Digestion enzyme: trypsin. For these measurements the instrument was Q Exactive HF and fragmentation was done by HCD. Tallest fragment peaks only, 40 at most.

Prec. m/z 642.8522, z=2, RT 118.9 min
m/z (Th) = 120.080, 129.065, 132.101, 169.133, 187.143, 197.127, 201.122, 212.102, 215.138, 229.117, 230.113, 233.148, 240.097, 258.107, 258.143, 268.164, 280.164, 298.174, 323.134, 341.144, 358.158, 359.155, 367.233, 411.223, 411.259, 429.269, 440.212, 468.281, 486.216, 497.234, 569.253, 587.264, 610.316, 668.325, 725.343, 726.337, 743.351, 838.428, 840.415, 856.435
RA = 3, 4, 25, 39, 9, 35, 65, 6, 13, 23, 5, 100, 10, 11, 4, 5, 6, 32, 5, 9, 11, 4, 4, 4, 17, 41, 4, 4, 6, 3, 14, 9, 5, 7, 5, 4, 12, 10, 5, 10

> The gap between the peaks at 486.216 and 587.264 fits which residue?
The match is threonine (T): gap 101.048, residue mass 101.048.

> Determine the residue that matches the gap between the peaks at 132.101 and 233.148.
That is a gap of 101.047, so it matches threonine (T) (residue mass 101.048).

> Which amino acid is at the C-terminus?
Leucine or isoleucine, written L/I.

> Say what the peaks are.
132.101 -> y1, 169.133 -> int(PV-CO), 197.127 -> int(PV), 201.122 -> a2, 212.102 -> int(QT-H2O), 215.138 -> y2-H2O, 229.117 -> b2, 230.113 -> int(QT), 233.148 -> y2, 240.097 -> int(EQ-H2O), 258.107 -> int(EQ), 258.143 -> int(TVG), 268.164 -> int(GLP), 280.164 -> int(PVT-H2O), 298.174 -> int(PVT), 341.144 -> int(EQT-H2O), 358.158 -> b3, 359.155 -> int(EQT), 367.233 -> int(VGLP), 411.259 -> y4-H2O, 429.269 -> y4, 486.216 -> b4, 569.253 -> b5-H2O, 587.264 -> b5, 668.325 -> b6-H2O, 725.343 -> b7-H2O, 743.351 -> b7, 838.428 -> b8-H2O, 856.435 -> b8

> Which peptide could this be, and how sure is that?
- DIEQTVGLPVTL, 99%